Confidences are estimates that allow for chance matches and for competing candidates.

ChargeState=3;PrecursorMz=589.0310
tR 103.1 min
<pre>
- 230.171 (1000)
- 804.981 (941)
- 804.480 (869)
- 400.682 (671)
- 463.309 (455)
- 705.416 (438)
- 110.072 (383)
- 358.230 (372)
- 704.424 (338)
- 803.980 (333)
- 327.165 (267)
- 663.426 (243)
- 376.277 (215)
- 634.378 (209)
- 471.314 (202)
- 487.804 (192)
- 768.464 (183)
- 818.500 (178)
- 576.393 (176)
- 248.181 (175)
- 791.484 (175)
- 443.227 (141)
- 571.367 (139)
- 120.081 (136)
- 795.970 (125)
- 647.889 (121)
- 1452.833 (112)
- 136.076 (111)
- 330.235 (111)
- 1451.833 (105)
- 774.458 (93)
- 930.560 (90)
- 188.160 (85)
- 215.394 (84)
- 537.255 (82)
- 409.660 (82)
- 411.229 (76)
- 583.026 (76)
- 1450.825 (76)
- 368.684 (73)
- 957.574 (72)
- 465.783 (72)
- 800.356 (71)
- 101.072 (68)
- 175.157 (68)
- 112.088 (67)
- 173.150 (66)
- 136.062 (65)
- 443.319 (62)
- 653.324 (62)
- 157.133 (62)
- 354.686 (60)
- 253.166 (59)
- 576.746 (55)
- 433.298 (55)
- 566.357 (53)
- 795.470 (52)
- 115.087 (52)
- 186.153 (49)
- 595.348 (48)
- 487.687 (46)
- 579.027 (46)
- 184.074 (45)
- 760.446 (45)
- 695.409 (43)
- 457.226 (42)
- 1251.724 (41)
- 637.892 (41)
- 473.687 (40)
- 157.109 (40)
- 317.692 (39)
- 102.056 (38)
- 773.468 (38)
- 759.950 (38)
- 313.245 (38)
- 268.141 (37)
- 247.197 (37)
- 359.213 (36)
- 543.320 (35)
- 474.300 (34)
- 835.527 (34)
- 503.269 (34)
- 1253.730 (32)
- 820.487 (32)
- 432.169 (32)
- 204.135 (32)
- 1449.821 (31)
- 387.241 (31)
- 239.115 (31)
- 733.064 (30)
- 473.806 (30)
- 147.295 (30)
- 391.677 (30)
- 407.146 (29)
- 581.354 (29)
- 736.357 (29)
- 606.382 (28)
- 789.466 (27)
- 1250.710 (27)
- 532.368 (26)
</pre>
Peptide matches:
* (+229.16)-QIYAIRQSISK(+229.16)	confident
Formula: C74[13C]8H139N19[15N]2O21
Precursor mass error: +2.7 ppm
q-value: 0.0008
Taxon: Homo sapiens
Observed mass: 1764.071 Da
Cleavage: one end was not made by the enzyme
Order taken from the database: none
Fragment annotation:
101.07 Q immonium
112.09 R-17 immonium
136.08 Y immonium
230.17 cleaved tag
330.24 a1
358.23 b1
376.28 y1
387.24 y5-18(2+)
443.32 a2
463.31 y2
465.78 y6-17(2+)
471.31 b2
474.30 y6(2+)
487.80 b6(2+)
543.32 b7-17(2+)
566.36 y8(2+)
576.39 y3
583.03 precursor-18(3+)
595.35 b8(2+)
606.38 a3
634.38 b3
647.89 y9(2+)
663.43 y4
695.41 b10(2+)
705.42 b4
773.47 y5-18
774.46 y5-17
791.48 y5
818.50 b5
930.56 y6-17
957.57 b6-17

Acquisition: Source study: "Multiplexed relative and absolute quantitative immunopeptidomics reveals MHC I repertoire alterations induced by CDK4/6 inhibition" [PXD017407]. Sampled organism(s): Homo sapiens. Sample conditions: strain: SK-MEL-28; material: cultured cells; extract: MHC class I immunoprecipitated peptides. Proteolysis: trypsin. Instrument and fragmentation method: Q Exactive HF, HCD.